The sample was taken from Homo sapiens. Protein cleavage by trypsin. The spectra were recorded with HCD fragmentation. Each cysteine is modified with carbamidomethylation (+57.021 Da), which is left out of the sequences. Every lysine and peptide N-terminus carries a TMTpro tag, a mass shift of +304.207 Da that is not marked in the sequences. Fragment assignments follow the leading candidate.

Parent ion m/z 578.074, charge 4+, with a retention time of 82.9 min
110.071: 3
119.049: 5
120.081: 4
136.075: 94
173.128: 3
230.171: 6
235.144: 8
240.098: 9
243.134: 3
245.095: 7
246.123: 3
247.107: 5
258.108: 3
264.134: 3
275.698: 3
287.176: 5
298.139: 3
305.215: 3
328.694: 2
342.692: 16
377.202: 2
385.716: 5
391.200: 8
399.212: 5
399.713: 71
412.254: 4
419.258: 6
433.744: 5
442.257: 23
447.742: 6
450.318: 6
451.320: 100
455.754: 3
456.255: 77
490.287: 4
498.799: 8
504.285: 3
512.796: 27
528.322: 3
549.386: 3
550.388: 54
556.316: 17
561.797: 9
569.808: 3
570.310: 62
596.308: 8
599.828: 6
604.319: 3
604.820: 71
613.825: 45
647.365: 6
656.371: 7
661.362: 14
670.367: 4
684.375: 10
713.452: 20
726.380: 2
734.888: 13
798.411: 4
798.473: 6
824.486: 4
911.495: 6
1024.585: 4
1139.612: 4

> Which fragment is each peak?
ion	m/z
y1	451.320
y2	550.388
y2^2+	275.698
y3	713.452
b1	419.258
b2	556.316
b3	684.375
b3^2+	342.692
b4	798.411
b4^2+	399.713
b5	911.495
b5^2+	456.255
b6	1024.585
b6^2+	512.796
b7	1139.612
b7^2+	570.310
b8^2+	613.825
b9^2+	670.367
b10^2+	734.888
y4-NH3	824.486
b4-NH3^2+	391.200
b5-NH3^2+	447.742
b6-NH3^2+	504.285
b7-NH3^2+	561.797
b8-H2O^2+	604.820
b9-H2O^2+	661.362
b10-NH3^2+	726.380
a2	528.322
internal EQ-H2O	240.098
internal LE	243.134
internal EQ	258.108
imm. H	110.071
imm. Y	136.075
cleaved tag	305.215

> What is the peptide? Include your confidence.
NHQNLLDSLEQYVK
Reliability: high